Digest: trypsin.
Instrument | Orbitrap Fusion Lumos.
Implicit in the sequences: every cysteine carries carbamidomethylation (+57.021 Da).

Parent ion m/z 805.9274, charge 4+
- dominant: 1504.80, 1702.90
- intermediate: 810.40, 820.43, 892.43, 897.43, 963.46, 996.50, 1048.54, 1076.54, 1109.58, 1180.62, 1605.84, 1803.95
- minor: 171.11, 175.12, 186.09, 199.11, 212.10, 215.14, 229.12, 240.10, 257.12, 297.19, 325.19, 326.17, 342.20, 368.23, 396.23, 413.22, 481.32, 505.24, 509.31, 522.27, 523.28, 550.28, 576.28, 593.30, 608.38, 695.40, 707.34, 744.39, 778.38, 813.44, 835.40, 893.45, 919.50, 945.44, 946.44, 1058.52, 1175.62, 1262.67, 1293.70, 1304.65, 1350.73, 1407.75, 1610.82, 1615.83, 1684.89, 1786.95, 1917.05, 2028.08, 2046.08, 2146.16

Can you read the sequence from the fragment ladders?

The precursor is at m/z 805.9274, its charge is 4+, and its neutral mass is 3219.680 Da.

Starting from water plus a proton (19.018), the y series reads from the C-terminus:
y1 175.12: +156.10 = R
y3 413.22: +238.10 = tentatively H + T, order unknown
y4 550.28: +137.06 = H
y6 810.40: +260.12 = tentatively L/I + M(+15.99), or P + Y, order unknown
y7 897.43: +87.03 = S
y8 996.50: +99.07 = V
y9 1109.58: +113.08 = L/I
y10 1180.62: +71.04 = A
y11 1293.70: +113.08 = L/I
y12 1350.73: +57.03 = G
y13 1407.75: +57.02 = G
y14 1504.80: +97.05 = P
y15 1605.84: +101.04 = T
y16 1702.90: +97.06 = P
y17 1803.95: +101.05 = T
y18 1917.05: +113.10 = L/I
y19 2046.08: +129.03 = E
Last y ion to MH+: 1174.61 = a gap, not read here

b series (read from the N-terminus; start 1.007, a proton):
b2 186.09: +185.08 = tentatively A + N, or G + Q, order unknown
b3 257.12: +71.03 = A
b(n) 522.27: +265.15 = tentatively H + K, order unknown
b(n) 593.30: +71.03 = A
b(n) 778.38: +185.08 = tentatively A + N, or G + Q, order unknown
b(n) 835.40: +57.02 = G
b(n) 892.43: +57.03 = G
b(n) 963.46: +71.03 = A
b(n) 1076.54: +113.08 = L/I
b(n) 1175.62: +99.08 = V
b(n) 1304.65: +129.03 = E
b(n) 1615.83: +311.18 = a gap, not read here

That gives [185.08 Da]A[265.15 Da]A[185.08 Da]GGALVELTPTPGGLALVS[260.12 Da]H[238.10 Da]R; these steps do not settle the rest. L is written for L/I.

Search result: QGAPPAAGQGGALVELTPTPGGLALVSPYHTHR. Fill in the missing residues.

QG accounts for the 185.08 gap (calc. 185.080).
PPA accounts for the 265.15 gap (calc. 265.143).
GQ accounts for the 185.08 gap (calc. 185.080).
PY accounts for the 260.12 gap (calc. 260.116).
TH accounts for the 238.10 gap (calc. 238.107).
Calculated mass 3219.679 Da; observed 3219.680 Da.

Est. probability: 0.99
Fragment ions:
175.12: y1
413.22: y3
550.28: y4
810.40: y6
897.43: y7
996.50: y8
1109.58: y9
1180.62: y10
1293.70: y11
1350.73: y12
1407.75: y13
1504.80: y14
1605.84: y15
1702.90: y16
1803.95: y17
1917.05: y18
2046.08: y19
186.09: b2
257.12: b3
522.27: b6
593.30: b7
778.38: b9
835.40: b10
892.43: b11
963.46: b12
1076.54: b13
1175.62: b14
1304.65: b15
1615.83: b18
744.39: y14-NH3++
1684.89: y16-H2O
2028.08: y19-H2O
240.10: b3-NH3
505.24: b6-NH3
576.28: b7-NH3
946.44: b12-NH3
171.11: internal GL
199.11: internal TP
212.10: internal PGG
215.14: internal LT
229.12: internal VE
325.19: internal PGGL
342.20: internal LVE
396.23: internal PGGLA
509.31: internal PGGLAL